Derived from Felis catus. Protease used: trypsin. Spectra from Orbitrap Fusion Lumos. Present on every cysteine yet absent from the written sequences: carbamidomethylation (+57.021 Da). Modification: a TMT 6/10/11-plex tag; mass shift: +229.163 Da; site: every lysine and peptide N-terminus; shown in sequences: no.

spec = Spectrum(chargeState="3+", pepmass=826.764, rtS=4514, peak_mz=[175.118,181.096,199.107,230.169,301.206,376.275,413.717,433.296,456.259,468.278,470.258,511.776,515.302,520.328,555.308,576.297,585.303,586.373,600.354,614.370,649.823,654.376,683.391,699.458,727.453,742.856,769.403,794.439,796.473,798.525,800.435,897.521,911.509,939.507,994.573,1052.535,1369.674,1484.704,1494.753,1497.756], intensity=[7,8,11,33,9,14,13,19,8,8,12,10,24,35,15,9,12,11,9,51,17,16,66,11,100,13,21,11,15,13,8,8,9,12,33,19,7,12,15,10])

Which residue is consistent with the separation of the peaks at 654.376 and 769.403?
The step is 115.027; asparagine (N) with deamidation has residue mass 115.027 and matches it.

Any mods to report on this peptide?
Yes (deamidation on N5).

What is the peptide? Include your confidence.
THSVN(+0.98)GITEEADPTIYSGK
Probability correct: 99%

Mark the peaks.
internal PT-H2O	181.096
internal PT	199.107
tag ion	230.169
y1	376.275
b6^2+	413.717
y2	433.296
b2	468.278
b7^2+	470.258
b8-H2O^2+	511.776
y3	520.328
b3	555.308
b9-H2O^2+	576.297
b9^2+	585.303
b10^2+	649.823
b4	654.376
y4	683.391
b12^2+	742.856
b5	769.403
y5	796.473
y6	897.521
a7	911.509
b7	939.507
y7	994.573
b11	1369.674
b12	1484.704

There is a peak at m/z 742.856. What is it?
The m/z 742.856 peak is b12^2+, meaning the first 12 residues (THSVNGITEEAD), charge 2+.